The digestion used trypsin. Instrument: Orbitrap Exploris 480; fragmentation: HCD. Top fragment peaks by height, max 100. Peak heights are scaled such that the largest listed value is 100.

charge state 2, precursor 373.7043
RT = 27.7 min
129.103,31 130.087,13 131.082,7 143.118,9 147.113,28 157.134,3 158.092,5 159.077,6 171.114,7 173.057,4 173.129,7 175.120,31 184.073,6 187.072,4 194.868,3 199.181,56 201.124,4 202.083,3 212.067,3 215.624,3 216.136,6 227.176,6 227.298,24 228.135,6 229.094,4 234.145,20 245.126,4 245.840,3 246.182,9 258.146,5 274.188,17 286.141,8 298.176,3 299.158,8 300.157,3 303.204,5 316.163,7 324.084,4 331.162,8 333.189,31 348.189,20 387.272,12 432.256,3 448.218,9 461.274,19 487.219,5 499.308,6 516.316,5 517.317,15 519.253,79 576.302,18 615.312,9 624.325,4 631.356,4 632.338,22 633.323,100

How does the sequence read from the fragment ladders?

The precursor appears at m/z 373.7043 with charge 2+; its neutral mass is 745.394 Da.

y ladder, read from the C-terminal end, beginning with water plus a proton (19.018):
y1 147.113: +128.095 = K
y2 234.145: +87.032 = S
y3 348.189: +114.044 = N
y4 461.274: +113.085 = L/I
y5 576.302: +115.028 = D
y6 633.323: +57.021 = G
End of the y ladder to MH+: 113.08 = L/I

The b ladder begins at 1.007 (a proton) and is read from the N-terminus:
b2 171.114: +170.107 = maybe A + V, or G + L/I; order not shown
b3 286.141: +115.027 = D

The sequence assigned to this spectrum is LGDINSK, and its computed mass is 745.397 Da. The ladders do not distinguish L from I.

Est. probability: 0.99
Annotated peaks: 129.10: y1-H2O, 130.09: y1-NH3, 143.12: a2, 147.11: y1, 171.11: b2, 216.14: y2-H2O, 234.15: y2, 258.15: a3, 286.14: b3, 331.16: y3-NH3, 348.19: y3, 461.27: y4, 576.30: y5, 615.31: y6-H2O, 633.32: y6